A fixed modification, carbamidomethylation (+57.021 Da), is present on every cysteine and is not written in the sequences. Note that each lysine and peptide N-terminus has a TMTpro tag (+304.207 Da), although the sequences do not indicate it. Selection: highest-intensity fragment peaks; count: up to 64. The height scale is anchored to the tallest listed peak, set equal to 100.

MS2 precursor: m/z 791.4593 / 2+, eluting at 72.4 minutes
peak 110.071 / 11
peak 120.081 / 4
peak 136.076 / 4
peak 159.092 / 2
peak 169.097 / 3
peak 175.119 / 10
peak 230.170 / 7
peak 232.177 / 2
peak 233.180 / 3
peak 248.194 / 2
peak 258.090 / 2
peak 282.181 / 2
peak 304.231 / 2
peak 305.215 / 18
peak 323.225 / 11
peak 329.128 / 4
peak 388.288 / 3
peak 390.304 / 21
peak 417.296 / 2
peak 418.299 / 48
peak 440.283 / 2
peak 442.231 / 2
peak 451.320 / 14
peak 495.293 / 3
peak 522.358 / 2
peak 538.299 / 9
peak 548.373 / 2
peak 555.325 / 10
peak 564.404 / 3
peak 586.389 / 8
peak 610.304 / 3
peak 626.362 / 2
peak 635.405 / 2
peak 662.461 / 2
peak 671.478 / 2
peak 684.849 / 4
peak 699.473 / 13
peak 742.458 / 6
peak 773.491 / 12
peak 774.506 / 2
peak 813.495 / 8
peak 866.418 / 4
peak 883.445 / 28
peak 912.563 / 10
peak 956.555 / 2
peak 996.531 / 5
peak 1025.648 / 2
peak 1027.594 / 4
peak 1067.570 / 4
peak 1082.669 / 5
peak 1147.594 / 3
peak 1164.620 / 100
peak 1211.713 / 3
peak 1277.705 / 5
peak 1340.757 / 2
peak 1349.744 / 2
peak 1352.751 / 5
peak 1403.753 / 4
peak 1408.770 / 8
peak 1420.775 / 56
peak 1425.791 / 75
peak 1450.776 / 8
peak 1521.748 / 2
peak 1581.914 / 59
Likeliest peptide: LPALPCAPPSVR
P(correct): 0.99
Other candidates: none found
Calculated monoisotopic mass: 1580.9033 Da
Error: +0.5 ppm
Explained intensity: 55%
Bonds covered: 7 of 11
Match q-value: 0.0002
Protein's organism: Rattus norvegicus
Measured neutral mass: 1580.904 Da
Order not fixed by the main ion series: P5-C6, P8-V11
Identified fragments: [(169.10, "int(PA)"), (175.12, "y1"), (258.09, "int(PC)"), (282.18, "int(PAL)"), (305.22, "tag ion"), (329.13, "int(PCA)"), (390.30, "a1"), (418.30, "b1"), (442.23, "y8^2"), (538.30, "y5-NH3"), (555.33, "y5"), (586.39, "b3"), (610.30, "int(PALPCA)"), (626.36, "y6"), (671.48, "a4"), (699.47, "b4"), (866.42, "y8-NH3"), (883.45, "y8"), (956.56, "b6"), (996.53, "y9"), (1027.59, "b7"), (1067.57, "y10"), (1147.59, "y11-NH3"), (1164.62, "y11"), (1581.91, "precursor")]

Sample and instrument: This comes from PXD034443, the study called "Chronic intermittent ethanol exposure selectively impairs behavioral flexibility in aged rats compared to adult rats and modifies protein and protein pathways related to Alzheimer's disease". The sample was sourced from Rattus norvegicus. Sample conditions: material: hippocampus; time: young adult (8 weeks old at start); tmt mix: ethanol gavage and water gavage rats; fraction: 14. Digestion protease: trypsin. Measurements were performed with Q Exactive HF as the instrument.